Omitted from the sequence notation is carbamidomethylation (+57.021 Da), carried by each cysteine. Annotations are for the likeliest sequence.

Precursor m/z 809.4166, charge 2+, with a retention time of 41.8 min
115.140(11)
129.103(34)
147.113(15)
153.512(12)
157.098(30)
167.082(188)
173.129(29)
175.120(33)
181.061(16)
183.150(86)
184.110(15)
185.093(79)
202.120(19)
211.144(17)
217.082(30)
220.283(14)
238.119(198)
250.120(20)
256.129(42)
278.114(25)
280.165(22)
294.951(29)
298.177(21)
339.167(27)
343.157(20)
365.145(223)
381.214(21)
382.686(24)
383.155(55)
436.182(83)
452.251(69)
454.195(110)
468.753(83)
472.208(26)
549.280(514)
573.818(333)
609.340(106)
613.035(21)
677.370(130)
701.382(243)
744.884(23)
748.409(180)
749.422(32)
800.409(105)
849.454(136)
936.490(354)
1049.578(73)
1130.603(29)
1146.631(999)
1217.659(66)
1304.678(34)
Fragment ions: y1 +R = 175.12; y4 +PNY = 549.28; y5 +K = 677.37; y6 +A = 748.41; y7 +T = 849.45; y8 +S = 936.49; y8^2 = 468.75; y9 +I = 1049.58; y10 +P = 1146.63; y10^2 = 573.82; y11 +A = 1217.66; y11^2 = 609.34; y12 +S = 1304.68; y13^2 +P = 701.38; y14^2 +S = 744.88; b2 +ES = 217.08; b5 +PSA = 472.21; b4-H2O = 383.16; b5-H2O = 454.20; prec-H2O^2 = 800.41; internal SP-CO = 157.10; internal SP-H2O = 167.08; internal PI-CO = 183.15; internal SP = 185.09; internal PI = 211.14; internal PSA-H2O = 238.12; internal NY-CO = 250.12; internal PSA = 256.13; internal NY = 278.11; internal PIS-H2O = 280.17; internal PIS = 298.18
Ranked matches:
1. ESPSAPISTAKPNYR (0.99)
PTMs: none
Precursor error: +1.7 ppm
Cleavages seen: 12 of 14
From protein: Pro-interleukin-16 (IL16, Q14005)
Protein's organism: Homo sapiens
Measured neutral mass: 1616.819 Da

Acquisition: The sample was prepared from Homo sapiens. The fragments were produced by HCD.